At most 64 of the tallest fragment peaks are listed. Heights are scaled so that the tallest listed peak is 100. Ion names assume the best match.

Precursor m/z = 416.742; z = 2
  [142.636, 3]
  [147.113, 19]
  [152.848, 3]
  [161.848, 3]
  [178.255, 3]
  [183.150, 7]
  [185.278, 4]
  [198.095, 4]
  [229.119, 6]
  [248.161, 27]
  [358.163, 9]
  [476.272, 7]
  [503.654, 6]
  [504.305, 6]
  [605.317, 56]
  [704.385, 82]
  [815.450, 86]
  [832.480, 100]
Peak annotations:
y1: 147.113
y2: 248.161
y4: 476.272
y5: 605.317
y6: 704.385
prec: 832.480
int(VE): 229.119
int(ELD): 358.163
Shortlist:
- KVELDTK (low, 55%)
- KVEIDTK (very low, 25%)
- KVEEVTK (very low, 15%)

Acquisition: Sample: Homo sapiens. Experimental condition: strain: LS174T; material: colon epithelial cell line. The protease used was trypsin. The mass spectrometer used for acquisition was Q Exactive. Where isotope peaks gave a fragment's charge, it was converted to its singly charged m/z.